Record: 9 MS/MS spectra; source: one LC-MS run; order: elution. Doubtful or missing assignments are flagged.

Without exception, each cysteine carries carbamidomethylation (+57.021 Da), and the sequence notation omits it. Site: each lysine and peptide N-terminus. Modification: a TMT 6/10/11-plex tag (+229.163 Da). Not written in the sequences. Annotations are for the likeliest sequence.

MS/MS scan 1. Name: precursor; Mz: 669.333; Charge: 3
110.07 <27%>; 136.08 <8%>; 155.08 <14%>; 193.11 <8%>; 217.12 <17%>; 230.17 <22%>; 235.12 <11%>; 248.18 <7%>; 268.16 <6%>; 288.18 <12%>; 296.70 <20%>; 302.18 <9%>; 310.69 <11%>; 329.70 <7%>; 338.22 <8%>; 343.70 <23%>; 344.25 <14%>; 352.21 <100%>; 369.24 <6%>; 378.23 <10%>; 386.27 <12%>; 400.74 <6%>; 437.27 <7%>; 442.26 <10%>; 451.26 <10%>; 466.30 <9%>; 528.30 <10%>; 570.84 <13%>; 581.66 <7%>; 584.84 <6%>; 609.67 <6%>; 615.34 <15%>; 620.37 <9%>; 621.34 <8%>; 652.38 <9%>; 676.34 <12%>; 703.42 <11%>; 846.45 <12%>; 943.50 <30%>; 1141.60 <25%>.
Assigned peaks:
217.12: y2 +PT
386.27: b1 +R
620.37: b3 +PH
310.69: b3²⁺
676.34: y6-CH4SO
943.50: y9-CH4SO
1141.60: y11-CH4SO
466.30: b2-NH3
302.18: b3-NH3²⁺
703.42: b4-H3PO4
352.21: b4-H3PO4²⁺
400.74: b5-H3PO4²⁺
451.26: b6-H3PO4²⁺
528.30: b8-H3PO4²⁺
584.84: b9-H3PO4²⁺
846.45: b13-H3PO4²⁺
155.08: internal-PG
235.12: internal-PH
268.16: internal-PGI
110.07: imm. H
136.08: imm. Y
230.17: whole tag
Candidates, best first:
- RPHT(+79.97)PTPGIYM(+15.99)GRPT | 25%

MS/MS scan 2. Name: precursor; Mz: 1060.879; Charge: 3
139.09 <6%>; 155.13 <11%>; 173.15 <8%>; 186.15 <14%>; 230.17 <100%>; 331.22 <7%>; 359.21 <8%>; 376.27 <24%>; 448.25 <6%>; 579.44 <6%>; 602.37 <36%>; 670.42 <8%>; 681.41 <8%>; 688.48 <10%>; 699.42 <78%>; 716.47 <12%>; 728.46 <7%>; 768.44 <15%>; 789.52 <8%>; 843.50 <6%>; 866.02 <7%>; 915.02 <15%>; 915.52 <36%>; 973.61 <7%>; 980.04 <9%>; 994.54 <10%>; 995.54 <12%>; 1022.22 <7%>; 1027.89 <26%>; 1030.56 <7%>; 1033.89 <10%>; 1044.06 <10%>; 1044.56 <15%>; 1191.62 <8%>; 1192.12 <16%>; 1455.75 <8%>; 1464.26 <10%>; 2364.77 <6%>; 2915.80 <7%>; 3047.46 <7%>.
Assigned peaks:
376.27: y1 +K
602.37: y3 +PE
699.42: y4 +P
359.21: b1 +E
716.47: b2 +K
728.46: b7²⁺
915.02: b10²⁺ +EED
1044.06: b12²⁺ +EE
681.41: y4-H2O
768.44: y5-H3PO4
994.54: y7-H3PO4
1191.62: b15-H3PO4²⁺
331.22: a1
688.48: a2
789.52: a3
230.17: whole tag
915.52: b10²⁺ 13C
995.54: y7-H3PO4 13C
1044.56: b12²⁺ 13C
1192.12: b15-H3PO4²⁺ 13C
Candidates, best first:
- EKTPSPKEEDEEPES(+79.97)PPEK at M+2 | 98%
Residues the ladder does not order: T3-K7, E8-D10, P13-S15, P17-E18

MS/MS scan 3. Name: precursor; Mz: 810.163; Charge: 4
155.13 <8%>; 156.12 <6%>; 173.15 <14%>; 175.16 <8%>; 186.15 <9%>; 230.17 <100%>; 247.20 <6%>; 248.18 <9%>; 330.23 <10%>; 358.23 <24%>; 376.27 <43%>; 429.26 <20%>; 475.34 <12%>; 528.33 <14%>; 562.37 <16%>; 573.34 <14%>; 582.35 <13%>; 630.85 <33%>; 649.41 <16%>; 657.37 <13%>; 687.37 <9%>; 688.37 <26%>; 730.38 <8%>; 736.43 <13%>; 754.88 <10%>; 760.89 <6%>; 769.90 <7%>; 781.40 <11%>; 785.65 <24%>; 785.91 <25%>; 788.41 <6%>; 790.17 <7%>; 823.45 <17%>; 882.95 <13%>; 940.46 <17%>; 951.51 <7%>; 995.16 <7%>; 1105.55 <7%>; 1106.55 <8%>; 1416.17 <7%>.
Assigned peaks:
376.27: y1 +K
475.34: y2 +V
562.37: y3 +S
649.41: y4 +S
358.23: b1 +Q
429.26: b2 +A
528.33: b3 +V
788.41: b5 +EM
573.34: b6²⁺ +K
630.85: b7²⁺ +N(+0.98)
688.37: b8²⁺ +D
330.23: a1
230.17: whole tag
Candidates, best first:
- QAVEMKN(+0.98)DKSEEEQS(+79.97)SSSVK | 80%

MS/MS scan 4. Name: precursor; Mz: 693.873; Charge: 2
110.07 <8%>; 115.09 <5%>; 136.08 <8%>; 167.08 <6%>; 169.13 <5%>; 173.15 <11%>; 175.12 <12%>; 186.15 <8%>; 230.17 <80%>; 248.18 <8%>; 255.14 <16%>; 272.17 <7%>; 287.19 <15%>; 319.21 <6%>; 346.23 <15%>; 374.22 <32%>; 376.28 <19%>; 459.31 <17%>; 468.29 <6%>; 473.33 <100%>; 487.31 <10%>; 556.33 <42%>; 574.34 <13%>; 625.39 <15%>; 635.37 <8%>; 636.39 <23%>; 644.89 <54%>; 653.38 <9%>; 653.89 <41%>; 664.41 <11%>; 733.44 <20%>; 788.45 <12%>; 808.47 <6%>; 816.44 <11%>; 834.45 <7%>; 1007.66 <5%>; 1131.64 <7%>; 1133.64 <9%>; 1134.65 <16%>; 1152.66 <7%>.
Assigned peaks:
376.28: y1 +K
473.33: y2 +P
636.39: y3 +Y
733.44: y4 +P
287.19: b1 +G
374.22: b2 +S
487.31: b3 +I
556.33: b4-H3PO4
653.38: b5-H3PO4
816.44: b6-H3PO4
346.23: a2
459.31: a3
644.89: precursor-H3PO4²⁺
136.08: imm. Y
230.17: whole tag
Candidates, best first:
- GSIS(+79.97)PYPK | 99%
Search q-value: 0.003
Residues the ladder does not order: none

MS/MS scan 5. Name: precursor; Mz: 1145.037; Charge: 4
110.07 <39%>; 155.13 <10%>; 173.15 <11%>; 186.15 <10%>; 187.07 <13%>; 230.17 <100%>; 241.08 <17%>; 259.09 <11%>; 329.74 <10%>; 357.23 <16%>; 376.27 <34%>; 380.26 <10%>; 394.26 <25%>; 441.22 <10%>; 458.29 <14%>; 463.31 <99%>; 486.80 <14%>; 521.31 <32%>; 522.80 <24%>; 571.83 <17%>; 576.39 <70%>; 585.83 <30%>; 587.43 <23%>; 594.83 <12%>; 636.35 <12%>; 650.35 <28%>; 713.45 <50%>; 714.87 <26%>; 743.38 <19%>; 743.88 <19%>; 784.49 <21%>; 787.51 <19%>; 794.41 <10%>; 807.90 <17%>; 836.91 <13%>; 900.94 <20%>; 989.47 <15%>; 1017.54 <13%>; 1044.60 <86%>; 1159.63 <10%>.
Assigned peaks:
376.27: y1 +K
463.31: y2 +S
576.39: y3 +L
713.45: y4 +H
357.23: y4²⁺
784.49: y5 +A
1044.60: y7 +PY
522.80: y7²⁺
1159.63: y8 +D
587.43: b1 +K
329.74: b2²⁺ +A
787.51: b3 +E
394.26: b3²⁺
458.29: b4²⁺ +Q
486.80: b5²⁺ +G
521.31: b6-H3PO4²⁺
585.83: b7-H3PO4²⁺
650.35: b8-H3PO4²⁺
714.87: b9-H3PO4²⁺
743.38: b10-H3PO4²⁺
807.90: b11-H3PO4²⁺
900.94: b13-H3PO4²⁺
187.07: internal-EG
241.08: internal-EE-H2O
259.09: internal-EE
110.07: imm. H
230.17: whole tag
743.88: b10-H3PO4²⁺ 13C
Candidates, best first:
- KAEQGS(+79.97)EEEGEGEEEEEEGGESKADDPYAHLSK at M+1 | 99%
Residues the ladder does not order: S6-D25, P27-Y28

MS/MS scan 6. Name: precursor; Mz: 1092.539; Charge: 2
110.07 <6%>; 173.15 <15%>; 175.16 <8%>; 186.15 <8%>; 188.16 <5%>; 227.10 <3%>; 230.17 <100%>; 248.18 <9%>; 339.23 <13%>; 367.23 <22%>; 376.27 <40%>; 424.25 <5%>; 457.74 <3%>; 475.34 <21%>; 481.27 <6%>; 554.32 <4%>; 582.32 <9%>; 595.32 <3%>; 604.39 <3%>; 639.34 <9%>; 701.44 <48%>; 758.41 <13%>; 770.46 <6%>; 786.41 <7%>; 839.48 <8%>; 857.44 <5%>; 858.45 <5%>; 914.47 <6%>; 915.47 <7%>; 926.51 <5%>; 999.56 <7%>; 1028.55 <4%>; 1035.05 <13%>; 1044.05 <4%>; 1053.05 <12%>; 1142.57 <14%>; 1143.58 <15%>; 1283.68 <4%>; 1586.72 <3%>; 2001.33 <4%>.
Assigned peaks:
376.27: y1 +K
475.34: y2 +V
604.39: y3 +E
701.44: y4 +P
367.23: b1 +H
424.25: b2 +G
481.27: b3 +G
582.32: b4 +T
639.34: b5 +G
786.41: b6 +F
857.44: b7 +A
914.47: b8 +G
457.74: b8²⁺
1142.57: b10 +ID
770.46: y5-H3PO4
339.23: a1
554.32: a4
758.41: a6
227.10: internal-PE
110.07: imm. H
230.17: whole tag
858.45: b7 13C
915.47: b8 13C
1143.58: b10 13C
Candidates, best first:
- HGGTGFAGIDSSS(+79.97)PEVK | 95%
Residues the ladder does not order: I9-D10, S11-S13

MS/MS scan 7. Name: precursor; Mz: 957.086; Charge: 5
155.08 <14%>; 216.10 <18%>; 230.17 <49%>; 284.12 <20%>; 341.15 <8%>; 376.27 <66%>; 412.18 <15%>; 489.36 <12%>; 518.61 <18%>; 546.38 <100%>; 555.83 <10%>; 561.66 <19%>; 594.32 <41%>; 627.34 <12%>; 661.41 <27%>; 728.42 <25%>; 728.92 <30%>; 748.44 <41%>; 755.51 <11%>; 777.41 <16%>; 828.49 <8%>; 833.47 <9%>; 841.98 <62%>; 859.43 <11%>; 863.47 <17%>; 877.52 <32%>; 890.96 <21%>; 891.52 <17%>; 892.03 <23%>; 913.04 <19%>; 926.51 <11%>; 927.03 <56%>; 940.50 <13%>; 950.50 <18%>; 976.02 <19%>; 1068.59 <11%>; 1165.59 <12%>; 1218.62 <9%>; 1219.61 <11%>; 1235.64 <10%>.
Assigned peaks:
376.27: y1 +K
489.36: y2 +L
546.38: y3 +G
661.41: y4 +N(+0.98)
748.44: y5 +S
1235.64: y10
555.83: b5²⁺
777.41: b10²⁺
518.61: b10³⁺
890.96: b12²⁺ +IN
594.32: b12³⁺
940.50: b13²⁺ +V
627.34: b13³⁺
976.02: b14²⁺ +A
1218.62: y10-NH3
755.51: b3-H3PO4
728.42: b10-H3PO4²⁺
841.98: b12-H3PO4²⁺
891.52: b13-H3PO4²⁺
927.03: b14-H3PO4²⁺
1068.59: b17-H3PO4²⁺
155.08: internal-PG
216.10: internal-TN
284.12: internal-PGE
341.15: internal-PDQ
412.18: internal-PGEQ
230.17: whole tag
728.92: b10-H3PO4²⁺ 13C
892.03: b13-H3PO4²⁺ 13C
1219.61: y10-NH3 13C
Candidates, best first:
- VKS(+79.97)TRPGSSDINVAPGEQGPDQEETNTLVANTSNSN(+0.98)GLK at M+1 | 90%
Residues the ladder does not order: V1-R5, P6-D10, I11-N12, P15-V29, A30-N34

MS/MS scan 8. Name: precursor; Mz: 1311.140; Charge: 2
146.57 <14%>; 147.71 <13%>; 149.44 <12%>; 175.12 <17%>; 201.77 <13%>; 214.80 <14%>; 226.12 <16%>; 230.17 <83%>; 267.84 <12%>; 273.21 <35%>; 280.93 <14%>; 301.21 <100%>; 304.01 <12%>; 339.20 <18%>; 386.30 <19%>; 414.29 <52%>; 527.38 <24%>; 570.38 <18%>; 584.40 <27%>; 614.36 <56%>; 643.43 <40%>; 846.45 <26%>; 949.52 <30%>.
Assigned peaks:
175.12: y1 +R
614.36: y5
301.21: b1 +A
414.29: b2 +I
527.38: b3 +L
584.40: b4 +G
949.52: b7 +SYD
846.45: y7-H3PO4
273.21: a1
386.30: a2
226.12: internal-PQ
339.20: internal-PQL
230.17: whole tag
Candidates, best first:
- AILGSYDSELTPAEYS(+79.97)PQLTR at M+1 | 80%

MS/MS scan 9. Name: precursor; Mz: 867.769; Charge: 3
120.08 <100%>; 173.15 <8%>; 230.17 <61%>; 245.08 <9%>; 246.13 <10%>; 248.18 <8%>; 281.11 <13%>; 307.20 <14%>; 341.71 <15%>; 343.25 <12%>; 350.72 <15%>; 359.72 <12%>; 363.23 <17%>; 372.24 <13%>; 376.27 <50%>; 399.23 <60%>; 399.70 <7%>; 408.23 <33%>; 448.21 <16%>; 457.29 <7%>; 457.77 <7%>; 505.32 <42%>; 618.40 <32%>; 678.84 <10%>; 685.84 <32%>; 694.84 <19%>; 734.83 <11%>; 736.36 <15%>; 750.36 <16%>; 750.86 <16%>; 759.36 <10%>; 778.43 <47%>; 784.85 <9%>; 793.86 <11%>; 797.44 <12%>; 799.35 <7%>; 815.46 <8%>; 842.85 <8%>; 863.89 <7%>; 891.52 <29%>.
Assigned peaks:
376.27: y1 +K
505.32: y2 +E
618.40: y3 +L
778.43: y4 +C
891.52: y5 +L
343.25: b1 +L
457.29: b2 +N
307.20: b3²⁺ +R
350.72: b4²⁺ +S
815.46: b5 +N(+0.98)
408.23: b5²⁺
734.83: b10²⁺
799.35: b11²⁺ +E
341.71: b4-H2O²⁺
797.44: b5-H2O
399.23: b5-H2O²⁺
685.84: b10-H3PO4²⁺
750.36: b11-H3PO4²⁺
245.08: internal-ED
230.17: whole tag
750.86: b11-H3PO4²⁺ 13C
Candidates, best first:
- LNRSN(+0.98)S(+79.97)ELEDEILCLEK | 90%
Residues the ladder does not order: S6-D10

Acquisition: Taxon: Homo sapiens. Experimental condition: material: biliary tract cancer cells; strain: KKU-100; time: 15 min; extract: Fe(III)-IMAC phosphopeptide enrichment. Protease for the digest: trypsin. These spectra were measured on Q Exactive.